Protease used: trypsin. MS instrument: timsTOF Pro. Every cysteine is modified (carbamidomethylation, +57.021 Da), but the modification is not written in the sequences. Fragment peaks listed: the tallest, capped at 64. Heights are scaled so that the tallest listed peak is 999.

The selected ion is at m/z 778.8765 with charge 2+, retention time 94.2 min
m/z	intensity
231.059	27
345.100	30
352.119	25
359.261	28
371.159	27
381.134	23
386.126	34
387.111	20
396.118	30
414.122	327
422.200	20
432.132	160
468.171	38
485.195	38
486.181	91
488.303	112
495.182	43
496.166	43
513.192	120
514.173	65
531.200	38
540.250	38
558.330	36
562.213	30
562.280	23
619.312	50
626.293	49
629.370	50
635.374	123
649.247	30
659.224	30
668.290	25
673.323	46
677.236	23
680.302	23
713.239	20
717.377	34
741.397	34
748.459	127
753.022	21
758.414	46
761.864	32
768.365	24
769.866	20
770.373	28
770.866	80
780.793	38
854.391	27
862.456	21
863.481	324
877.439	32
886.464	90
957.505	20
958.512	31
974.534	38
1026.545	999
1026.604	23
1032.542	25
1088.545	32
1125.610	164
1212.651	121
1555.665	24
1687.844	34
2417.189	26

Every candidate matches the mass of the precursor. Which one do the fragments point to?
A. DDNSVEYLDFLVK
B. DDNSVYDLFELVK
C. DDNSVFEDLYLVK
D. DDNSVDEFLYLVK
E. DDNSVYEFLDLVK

Final answer: B, DDNSVYDLFELVK. Matches among the b and y ions: 8 for A, 12 for B, 8 for C, 8 for D and 9 for E.

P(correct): 99%
Interpreted peaks:
mz,ion
231.06,b2
345.10,b3
359.26,y3
414.12,b4-H2O
432.13,b4
488.30,y4
513.19,b5-H2O
514.17,b5-NH3
531.20,b5
635.37,y5
677.24,b6-NH3
748.46,y6
769.87,p-H2O^2
770.37,p-H2O^2+i
863.48,y7
1026.55,y8
1125.61,y9
1212.65,y10